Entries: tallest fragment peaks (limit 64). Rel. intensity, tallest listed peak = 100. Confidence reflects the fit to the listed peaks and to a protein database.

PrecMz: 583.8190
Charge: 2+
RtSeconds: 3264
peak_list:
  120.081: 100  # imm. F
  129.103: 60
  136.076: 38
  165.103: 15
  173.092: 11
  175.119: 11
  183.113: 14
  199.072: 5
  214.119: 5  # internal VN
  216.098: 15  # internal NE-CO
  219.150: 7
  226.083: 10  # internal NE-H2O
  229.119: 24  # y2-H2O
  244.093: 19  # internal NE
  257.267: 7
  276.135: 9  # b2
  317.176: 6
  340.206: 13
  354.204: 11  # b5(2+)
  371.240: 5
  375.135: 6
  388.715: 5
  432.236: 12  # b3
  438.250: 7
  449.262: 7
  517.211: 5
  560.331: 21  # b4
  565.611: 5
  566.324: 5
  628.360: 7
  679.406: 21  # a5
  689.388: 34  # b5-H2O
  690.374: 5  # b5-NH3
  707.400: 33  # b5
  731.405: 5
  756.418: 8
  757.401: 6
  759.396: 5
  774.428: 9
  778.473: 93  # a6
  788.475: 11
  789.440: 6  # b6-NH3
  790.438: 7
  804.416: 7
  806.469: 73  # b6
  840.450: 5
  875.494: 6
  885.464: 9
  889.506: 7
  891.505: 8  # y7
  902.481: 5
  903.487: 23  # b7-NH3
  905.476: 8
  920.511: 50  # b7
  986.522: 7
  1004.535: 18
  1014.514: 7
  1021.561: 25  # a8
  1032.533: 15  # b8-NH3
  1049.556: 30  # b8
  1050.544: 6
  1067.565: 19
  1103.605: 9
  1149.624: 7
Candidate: FQRKFVNEV [secure, 99%]
Modifications: none | Formula: C54H83N15O14 | Mass error: -0.8 ppm | Matched intensity: 61% | Backbone bonds with an ion: 7 of 8 | Precursor neutral mass: 1165.623 Da

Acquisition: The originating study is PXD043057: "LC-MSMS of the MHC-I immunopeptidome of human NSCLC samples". Sample: Homo sapiens. The analysis was done without digesting the sample with a protease. The instrument in this experiment was orbitrap.